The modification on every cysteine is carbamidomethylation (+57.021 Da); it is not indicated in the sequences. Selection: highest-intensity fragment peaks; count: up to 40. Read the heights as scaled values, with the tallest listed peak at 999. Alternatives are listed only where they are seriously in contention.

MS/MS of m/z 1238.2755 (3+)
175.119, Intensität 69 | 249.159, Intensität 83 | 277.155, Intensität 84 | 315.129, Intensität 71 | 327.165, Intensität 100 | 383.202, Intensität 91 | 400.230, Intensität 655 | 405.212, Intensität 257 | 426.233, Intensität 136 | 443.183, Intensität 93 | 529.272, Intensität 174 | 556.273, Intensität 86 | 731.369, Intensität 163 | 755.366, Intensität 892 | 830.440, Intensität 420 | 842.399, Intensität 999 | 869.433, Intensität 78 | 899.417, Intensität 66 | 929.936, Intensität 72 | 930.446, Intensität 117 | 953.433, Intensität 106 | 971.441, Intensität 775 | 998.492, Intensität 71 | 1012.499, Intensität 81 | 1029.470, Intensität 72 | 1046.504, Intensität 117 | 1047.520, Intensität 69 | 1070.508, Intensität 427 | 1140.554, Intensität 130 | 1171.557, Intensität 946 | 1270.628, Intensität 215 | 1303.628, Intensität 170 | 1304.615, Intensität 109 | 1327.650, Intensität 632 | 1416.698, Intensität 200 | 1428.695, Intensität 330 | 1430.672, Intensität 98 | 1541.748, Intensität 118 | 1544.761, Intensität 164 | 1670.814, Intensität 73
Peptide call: YLQPTQVSEQEIQGQELAELTGVTVESPEEPQR, 99%
Mods: none; Molecular formula: C159H254N42O60; Intensity explained: 87%; Cleavages seen: 19 of 32; Precursor neutral mass: 3711.805 Da
Ion assignments: 175.119 (y1); 249.159 (a2); 277.155 (b2); 315.129 (internal GQE); 327.165 (internal QPT); 383.202 (y3-NH3); 400.230 (y3); 405.212 (b3); 426.233 (internal PTQV); 529.272 (y4); 731.369 (b6); 755.366 (y6); 830.440 (b7); 842.399 (y7); 953.433 (y8-H2O); 971.441 (y8); 1046.504 (b9); 1047.520 (y19-H2O²⁺); 1070.508 (y9); 1140.554 (y21-NH3²⁺); 1171.557 (y10); 1270.628 (y11); 1327.650 (y12); 1416.698 (b12); 1428.695 (y13); 1544.761 (b13); 1670.814 (y15)

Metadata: The sample under study is from Homo sapiens. Fragmentation mode: HCD.